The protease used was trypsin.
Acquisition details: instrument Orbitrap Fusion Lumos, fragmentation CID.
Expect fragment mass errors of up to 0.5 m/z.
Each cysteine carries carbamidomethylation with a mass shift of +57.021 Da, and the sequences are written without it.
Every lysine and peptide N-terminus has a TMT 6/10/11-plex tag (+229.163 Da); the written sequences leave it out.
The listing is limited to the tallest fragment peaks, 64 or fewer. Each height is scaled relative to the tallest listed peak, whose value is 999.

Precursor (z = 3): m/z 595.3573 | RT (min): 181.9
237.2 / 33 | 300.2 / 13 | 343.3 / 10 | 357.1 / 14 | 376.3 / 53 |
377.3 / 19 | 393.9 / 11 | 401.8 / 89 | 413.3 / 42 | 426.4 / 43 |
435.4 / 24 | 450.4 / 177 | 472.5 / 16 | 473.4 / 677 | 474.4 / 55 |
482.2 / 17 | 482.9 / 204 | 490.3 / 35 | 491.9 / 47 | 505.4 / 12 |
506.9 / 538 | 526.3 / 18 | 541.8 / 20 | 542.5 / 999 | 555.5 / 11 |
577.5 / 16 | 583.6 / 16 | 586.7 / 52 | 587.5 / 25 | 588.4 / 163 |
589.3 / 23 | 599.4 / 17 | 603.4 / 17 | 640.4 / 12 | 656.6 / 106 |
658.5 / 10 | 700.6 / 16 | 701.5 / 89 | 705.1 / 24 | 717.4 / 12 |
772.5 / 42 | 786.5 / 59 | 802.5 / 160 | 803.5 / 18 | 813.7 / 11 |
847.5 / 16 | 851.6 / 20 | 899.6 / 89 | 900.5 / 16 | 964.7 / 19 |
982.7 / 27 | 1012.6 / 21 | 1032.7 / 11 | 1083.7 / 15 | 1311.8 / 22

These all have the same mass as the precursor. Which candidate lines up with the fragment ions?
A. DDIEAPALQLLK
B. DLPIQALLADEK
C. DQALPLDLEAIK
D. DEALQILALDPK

D fits best. Matched ions (b and y): 2 for A, 3 for B, 7 for C and 12 for D.

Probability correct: 98%
Annotation: 237.2 y2++, 376.3 y1, 377.3 y1 13C, 450.4 b6++, 473.4 y2, 506.9 b7++, 542.5 b8++, 588.4 y3, 589.3 y3 13C, 701.5 y4, 705.1 b11++, 772.5 y5, 786.5 b5, 899.6 b6, 900.5 b6 13C, 1012.6 b7, 1083.7 b8, 1311.8 b10